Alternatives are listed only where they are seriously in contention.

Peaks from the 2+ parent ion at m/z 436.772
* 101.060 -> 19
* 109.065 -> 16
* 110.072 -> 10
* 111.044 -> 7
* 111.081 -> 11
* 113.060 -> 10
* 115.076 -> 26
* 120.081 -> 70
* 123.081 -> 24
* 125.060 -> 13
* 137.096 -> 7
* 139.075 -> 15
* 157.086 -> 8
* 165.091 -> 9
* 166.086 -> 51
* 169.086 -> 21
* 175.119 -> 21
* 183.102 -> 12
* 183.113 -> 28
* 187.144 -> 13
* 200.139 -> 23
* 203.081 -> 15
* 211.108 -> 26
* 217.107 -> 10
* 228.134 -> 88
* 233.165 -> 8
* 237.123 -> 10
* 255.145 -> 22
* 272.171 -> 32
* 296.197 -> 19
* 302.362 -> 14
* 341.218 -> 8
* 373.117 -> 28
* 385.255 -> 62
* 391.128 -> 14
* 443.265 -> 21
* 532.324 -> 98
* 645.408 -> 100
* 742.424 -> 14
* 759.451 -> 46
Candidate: LNLFLPR
Est. probability: 99%
Modifications: none | Bonds covered: 6 of 6
Interpreted peaks: [(120.08, "imm(F)"), (175.12, "y1"), (200.14, "a2"), (211.11, "b2-NH3"), (228.13, "b2"), (255.15, "y2-NH3"), (272.17, "y2"), (341.22, "b3"), (385.26, "y3"), (532.32, "y4"), (645.41, "y5"), (742.42, "y6-NH3"), (759.45, "y6")]

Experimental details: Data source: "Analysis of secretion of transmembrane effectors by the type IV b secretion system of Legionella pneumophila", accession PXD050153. The sample under study is from Legionella pneumophila. The digest was prepared with trypsin. Which instrument and fragmentation? Q Exactive and HCD.